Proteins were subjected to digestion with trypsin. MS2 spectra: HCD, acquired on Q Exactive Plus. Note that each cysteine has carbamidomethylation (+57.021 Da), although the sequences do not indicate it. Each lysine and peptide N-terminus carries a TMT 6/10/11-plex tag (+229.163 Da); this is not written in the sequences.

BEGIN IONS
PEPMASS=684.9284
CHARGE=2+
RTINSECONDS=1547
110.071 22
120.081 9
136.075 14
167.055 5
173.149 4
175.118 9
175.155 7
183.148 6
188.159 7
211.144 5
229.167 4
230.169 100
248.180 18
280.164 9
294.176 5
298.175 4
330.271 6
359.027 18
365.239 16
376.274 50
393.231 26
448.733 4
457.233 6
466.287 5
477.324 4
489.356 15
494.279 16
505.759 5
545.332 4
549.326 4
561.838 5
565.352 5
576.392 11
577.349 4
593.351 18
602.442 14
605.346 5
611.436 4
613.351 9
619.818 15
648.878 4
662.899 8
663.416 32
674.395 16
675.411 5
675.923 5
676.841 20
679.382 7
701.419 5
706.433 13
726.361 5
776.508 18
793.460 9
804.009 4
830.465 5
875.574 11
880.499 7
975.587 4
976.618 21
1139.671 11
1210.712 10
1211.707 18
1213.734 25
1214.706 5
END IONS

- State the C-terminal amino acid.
  K, lysine.

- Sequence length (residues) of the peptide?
  Length: 8 residues.

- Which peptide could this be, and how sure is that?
    YTVISSLK	0.99

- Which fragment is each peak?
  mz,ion
136.075,Y immonium
230.169,whole tag
365.239,a1
376.274,y1
393.231,b1
466.287,a2
489.356,y2
494.279,b2
565.352,a3
576.392,y3
593.351,b3
663.416,y4
675.923,precursor-H2O++
706.433,b4
776.508,y5
793.460,b5
875.574,y6
880.499,b6
975.587,b7-H2O
976.618,y7

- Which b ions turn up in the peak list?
  b1, b2, b3, b4, b5 and b6.

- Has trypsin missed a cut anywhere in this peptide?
  No, none.

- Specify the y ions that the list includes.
  y1, y2, y3, y4, y5, y6 and y7.